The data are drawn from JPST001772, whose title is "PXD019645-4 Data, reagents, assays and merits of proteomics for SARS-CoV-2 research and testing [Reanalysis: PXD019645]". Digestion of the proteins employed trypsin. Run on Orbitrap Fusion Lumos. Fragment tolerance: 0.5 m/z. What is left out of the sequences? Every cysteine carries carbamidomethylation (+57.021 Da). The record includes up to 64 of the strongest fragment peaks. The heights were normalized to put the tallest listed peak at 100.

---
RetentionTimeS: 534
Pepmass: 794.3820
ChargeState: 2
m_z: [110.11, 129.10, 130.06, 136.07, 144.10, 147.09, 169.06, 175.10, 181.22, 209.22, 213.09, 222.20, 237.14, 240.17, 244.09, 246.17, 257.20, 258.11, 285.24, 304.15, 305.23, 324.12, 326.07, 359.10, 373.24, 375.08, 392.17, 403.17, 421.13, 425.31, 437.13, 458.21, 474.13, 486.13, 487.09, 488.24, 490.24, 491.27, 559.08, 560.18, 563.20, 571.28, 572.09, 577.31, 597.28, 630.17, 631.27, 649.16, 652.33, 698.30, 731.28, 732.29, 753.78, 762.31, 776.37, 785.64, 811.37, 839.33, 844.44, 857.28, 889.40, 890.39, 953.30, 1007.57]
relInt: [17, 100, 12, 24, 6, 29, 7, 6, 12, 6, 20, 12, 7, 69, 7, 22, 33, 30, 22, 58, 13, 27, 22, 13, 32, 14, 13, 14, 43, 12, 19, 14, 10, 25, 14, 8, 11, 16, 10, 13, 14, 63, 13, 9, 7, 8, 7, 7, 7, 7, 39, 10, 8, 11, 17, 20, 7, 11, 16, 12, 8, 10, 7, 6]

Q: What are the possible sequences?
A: EKYCYICPDIVK
Est. probability: 0.99

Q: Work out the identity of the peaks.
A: 147.09 is y1 +K | 246.17 is y2 +V | 359.10 is y3 +I | 474.13 is y4 +D | 571.28 is y5 +P | 731.28 is y6 +C | 844.44 is y7 +I | 1007.57 is y8 +Y | 421.13 is b3 +EKY | 857.28 is b6 +CYI | 129.10 is y1-H2O | 240.17 is b2-H2O | 403.17 is b3-H2O | 563.20 is b4-H2O | 839.33 is b6-H2O | 785.64 is precursor-H2O(2+) | 136.07 is imm(Y) | 572.09 is y5 isotope | 732.29 is y6 isotope

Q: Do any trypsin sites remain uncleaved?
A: Cleavage did not occur after K2; the total is 1.